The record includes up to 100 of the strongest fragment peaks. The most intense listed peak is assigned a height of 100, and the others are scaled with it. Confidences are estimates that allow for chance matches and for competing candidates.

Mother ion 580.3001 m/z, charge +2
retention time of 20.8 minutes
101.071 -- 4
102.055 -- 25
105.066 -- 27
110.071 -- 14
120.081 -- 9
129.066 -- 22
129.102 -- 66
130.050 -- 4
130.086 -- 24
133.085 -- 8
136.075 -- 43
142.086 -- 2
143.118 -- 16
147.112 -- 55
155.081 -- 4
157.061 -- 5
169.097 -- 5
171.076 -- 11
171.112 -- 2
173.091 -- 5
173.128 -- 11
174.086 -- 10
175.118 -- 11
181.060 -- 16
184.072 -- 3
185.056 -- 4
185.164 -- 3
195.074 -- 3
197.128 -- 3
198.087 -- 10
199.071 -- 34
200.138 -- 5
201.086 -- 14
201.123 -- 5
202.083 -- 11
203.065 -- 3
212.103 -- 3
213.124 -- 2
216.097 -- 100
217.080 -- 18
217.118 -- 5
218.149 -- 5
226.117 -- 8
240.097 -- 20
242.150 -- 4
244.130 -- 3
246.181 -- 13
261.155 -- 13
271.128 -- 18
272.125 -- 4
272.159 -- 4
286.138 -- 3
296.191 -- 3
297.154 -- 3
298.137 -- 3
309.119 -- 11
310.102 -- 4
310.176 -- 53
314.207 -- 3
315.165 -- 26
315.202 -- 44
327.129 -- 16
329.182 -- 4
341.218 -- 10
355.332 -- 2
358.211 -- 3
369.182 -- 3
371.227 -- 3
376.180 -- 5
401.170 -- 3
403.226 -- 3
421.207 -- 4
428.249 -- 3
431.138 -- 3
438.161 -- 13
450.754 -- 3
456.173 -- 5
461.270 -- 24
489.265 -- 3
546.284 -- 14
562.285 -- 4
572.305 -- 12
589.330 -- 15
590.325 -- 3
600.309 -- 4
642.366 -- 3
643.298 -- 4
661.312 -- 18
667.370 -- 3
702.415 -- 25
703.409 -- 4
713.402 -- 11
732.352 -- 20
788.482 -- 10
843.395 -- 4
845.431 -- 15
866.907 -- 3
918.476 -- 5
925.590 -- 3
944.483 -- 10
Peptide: SQVLAN[+0.9840]GLDNK, probability 99%
Calculated monoisotopic mass: 1158.5881 Da
Intensity explained: 37%
Protein: Small ribosomal subunit protein uS13 (RPS18, P62269)
Residues whose order the peaks leave open: S1-Q2
Fragment annotation: b2 (216.10); y1-H2O (129.10); y1 (147.11); b2-NH3 (199.07); b3 (315.17); y1-NH3 (130.09); y7 (732.35); y6 (661.31); y8 (845.43); y5 (546.28); y2 (261.16); b2-H2O (198.09); internal-QVL (341.22); y3 (376.18); immonium Q (101.07); y6-H2O (643.30); y4 (489.27); b4 (428.25); b3-NH3 (298.14); internal-N[+0.9840]GL (286.14); b3-H2O (297.15); y2-NH3 (244.13)

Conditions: Organism: Homo sapiens. Experimental condition: run type: fraction series; strain: MHCC97H; material: cells; health: hepatocellular carcinoma; method: Q Exactive, data-dependent LC-MS/MS. Fragmented using HCD.